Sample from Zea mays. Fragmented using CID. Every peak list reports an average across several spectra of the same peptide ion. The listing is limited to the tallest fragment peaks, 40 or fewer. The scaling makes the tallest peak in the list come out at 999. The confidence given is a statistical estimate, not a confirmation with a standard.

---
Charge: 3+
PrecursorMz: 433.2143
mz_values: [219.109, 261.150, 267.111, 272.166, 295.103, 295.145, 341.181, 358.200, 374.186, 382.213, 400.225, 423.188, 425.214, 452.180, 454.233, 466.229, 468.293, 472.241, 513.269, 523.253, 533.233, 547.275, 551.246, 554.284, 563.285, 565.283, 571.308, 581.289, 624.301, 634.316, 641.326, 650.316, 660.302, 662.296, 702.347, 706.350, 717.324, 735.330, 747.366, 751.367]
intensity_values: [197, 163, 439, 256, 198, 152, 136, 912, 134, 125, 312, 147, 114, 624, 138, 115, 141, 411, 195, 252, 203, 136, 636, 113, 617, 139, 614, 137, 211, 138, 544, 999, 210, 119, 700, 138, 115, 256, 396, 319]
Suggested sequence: GAGHEVPSYQPR
Confidence: high, 99%
Alternative assignments: none close
Chemical formula: C56H84N18O18; Calculated monoisotopic mass: 1296.6211 Da; Explained intensity: 43%; Bond coverage: 6 of 11
Explained peaks:
ion	m/z
y2	272.17
y6²⁺	374.19
y3-H2O	382.21
y3	400.23
internal GHEV	423.19
b5	452.18
a6	523.25
b6-H2O	533.23
b6	551.25
y4	563.29
y5	650.32
b8-H2O	717.32
b8	735.33
y6	747.37